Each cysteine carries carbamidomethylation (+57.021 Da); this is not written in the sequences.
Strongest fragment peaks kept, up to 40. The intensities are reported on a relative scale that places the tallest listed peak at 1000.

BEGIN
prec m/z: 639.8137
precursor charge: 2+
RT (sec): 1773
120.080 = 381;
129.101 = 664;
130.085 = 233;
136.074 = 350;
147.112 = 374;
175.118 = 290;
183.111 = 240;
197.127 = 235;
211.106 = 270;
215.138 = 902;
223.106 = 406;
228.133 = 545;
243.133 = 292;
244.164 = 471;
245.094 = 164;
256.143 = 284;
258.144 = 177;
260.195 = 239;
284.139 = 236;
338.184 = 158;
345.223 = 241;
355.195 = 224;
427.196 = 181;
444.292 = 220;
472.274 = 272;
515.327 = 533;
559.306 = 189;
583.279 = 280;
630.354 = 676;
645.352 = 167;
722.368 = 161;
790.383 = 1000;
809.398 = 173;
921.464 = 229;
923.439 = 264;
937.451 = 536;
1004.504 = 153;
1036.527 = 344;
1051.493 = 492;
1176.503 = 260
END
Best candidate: LNNFCDAVVAR, 99%
Elemental formula: C54H87N17O17S; Monoisotopic mass: 1277.6187 Da; Mass error: -4.5 ppm; Share of listed intensity explained: 38%; From protein: Phage abortive infection protein (Fjoh_3577, A5FDX6); Protein's organism: Flavobacterium johnsoniae; Neutral mass: 1277.613 Da
Marked peaks: 790.383 y7; 630.354 y6; 228.133 b2; 937.451 y8; 515.327 y5; 1051.493 y9; 120.080 immonium F; 175.118 y1; 211.106 b2-17; 345.223 y3; 444.292 y4
Probably co-isolated: EILNSYSVEPK [z=2] - 147.112 y1; 243.133 b2; 244.164 y2; 472.274 y4; 559.306 y5; 722.368 y6; 809.398 y7; 923.439 y8; 1036.527 y9

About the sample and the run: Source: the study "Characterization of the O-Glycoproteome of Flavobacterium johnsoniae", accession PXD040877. The sample analysed here came from Flavobacterium johnsoniae UW101. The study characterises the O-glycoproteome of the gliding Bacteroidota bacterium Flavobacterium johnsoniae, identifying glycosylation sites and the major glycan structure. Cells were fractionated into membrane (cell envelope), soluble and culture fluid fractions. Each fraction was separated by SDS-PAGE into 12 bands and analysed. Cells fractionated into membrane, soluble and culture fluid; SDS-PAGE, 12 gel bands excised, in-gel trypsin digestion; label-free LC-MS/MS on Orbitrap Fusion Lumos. Sample conditions: strain: UW101; material: soluble fraction; extract: SDS-PAGE gel bands, trypsin digest. The sample was digested using trypsin. Tandem mass spectra were obtained on Orbitrap Fusion Lumos.